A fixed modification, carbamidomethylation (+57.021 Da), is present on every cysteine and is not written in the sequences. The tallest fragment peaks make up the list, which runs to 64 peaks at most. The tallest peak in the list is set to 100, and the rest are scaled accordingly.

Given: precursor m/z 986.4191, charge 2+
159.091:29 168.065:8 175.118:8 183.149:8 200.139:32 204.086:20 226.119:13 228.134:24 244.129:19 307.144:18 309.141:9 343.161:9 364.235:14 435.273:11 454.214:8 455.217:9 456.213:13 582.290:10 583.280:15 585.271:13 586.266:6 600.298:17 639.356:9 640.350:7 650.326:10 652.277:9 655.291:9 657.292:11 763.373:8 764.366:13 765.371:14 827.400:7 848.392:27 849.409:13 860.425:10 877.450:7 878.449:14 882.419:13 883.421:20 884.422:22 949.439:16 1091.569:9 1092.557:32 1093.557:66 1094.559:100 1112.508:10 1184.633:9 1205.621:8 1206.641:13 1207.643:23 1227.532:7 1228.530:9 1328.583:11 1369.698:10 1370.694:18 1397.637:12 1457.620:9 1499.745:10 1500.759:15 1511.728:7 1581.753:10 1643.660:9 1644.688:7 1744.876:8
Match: AAWGEETDYTPVWCMR, strong
Modified residues: only the fixed ones; Chemical formula: C87H122N22O27S2; Monoisotopic mass: 1970.8291 Da; Precursor mass error: -2.8 ppm; Share of listed intensity explained: 15%; Backbone bonds with an ion: 9 of 15; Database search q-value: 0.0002; Source protein: Uroporphyrinogen decarboxylase (UROD, P06132); Location: 22-37; Species: Homo sapiens
Explained peaks: 159.091: imm(W), 848.392: y6, 949.439: y7, 1328.583: y10, 1112.508: y8, 1228.530: y9 isotope, 1457.620: y11, 652.277: y4, 1643.660: y13, 175.118: y1, 1227.532: y9

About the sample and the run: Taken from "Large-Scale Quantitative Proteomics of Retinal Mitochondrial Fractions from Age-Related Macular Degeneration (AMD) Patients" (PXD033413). The sample was taken from Homo sapiens. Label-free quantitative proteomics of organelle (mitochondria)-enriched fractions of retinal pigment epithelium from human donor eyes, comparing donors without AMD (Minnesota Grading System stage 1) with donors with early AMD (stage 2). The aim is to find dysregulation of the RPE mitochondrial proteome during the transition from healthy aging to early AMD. The sample: material: retinal pigment epithelium, organelle-enriched fraction; clinical group: no AMD (Minnesota Grading System stage 1). Digestion protease: trypsin. MS used: Orbitrap Fusion Lumos.